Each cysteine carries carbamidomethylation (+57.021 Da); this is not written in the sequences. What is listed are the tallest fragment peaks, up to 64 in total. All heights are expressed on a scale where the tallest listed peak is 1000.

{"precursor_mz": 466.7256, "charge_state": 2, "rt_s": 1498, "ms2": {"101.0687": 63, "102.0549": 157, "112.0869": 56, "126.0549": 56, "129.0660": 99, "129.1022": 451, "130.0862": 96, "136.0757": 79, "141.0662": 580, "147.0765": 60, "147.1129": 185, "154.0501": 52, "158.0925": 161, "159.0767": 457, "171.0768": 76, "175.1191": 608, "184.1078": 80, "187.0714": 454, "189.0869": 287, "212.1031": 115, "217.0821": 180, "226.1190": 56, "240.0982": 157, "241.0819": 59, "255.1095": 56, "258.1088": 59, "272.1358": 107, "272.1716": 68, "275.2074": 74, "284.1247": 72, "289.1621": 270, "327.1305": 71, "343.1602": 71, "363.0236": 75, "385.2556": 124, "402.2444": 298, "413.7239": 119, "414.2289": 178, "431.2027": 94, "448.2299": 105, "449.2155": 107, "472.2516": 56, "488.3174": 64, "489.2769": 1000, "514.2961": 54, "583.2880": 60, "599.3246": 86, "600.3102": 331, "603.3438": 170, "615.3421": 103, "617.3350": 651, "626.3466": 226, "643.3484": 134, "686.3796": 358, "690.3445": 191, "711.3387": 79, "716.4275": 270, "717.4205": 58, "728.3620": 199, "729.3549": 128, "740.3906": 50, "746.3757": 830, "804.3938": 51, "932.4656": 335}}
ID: GEEQSLNR, 0.99
Formula: C36H61N13O16 | Mass error: +0.8 ppm | Intensity explained: 50% | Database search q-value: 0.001 | Neutral mass: 931.437 Da | Residues whose order the peaks leave open: G1-E2
Annotated peaks: 489.2769 [y(4)+], 746.3757 [y(6)+], 617.3350 [y(5)+], 175.1191 [y(1)+], 159.0767 [a(2)+], 187.0714 [b(2)+], 600.3102 [y(5)-NH3+], 402.2444 [y(3)+], 289.1621 [y(2)+], 728.3620 [y(6)-H2O+], 158.0925 [y(1)-NH3+], 102.0549 [Imm-E], 240.0982 [internal-EQ-H2O], 729.3549 [y(6)-NH3+], 272.1358 [y(2)-NH3+], 599.3246 [y(5)-H2O+], 258.1088 [internal-EQ], 472.2516 [y(4)-NH3+], 112.0869 [Imm-R-NH3]

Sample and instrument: Experimental condition: organism: Cuerna striata; material: spermatostyles (pooled from several males); extract: SDS-PAGE gel slice, in-gel tryptic digest; fraction: gel slice 2. The digest was prepared with trypsin. The spectra were recorded on Orbitrap Fusion Lumos.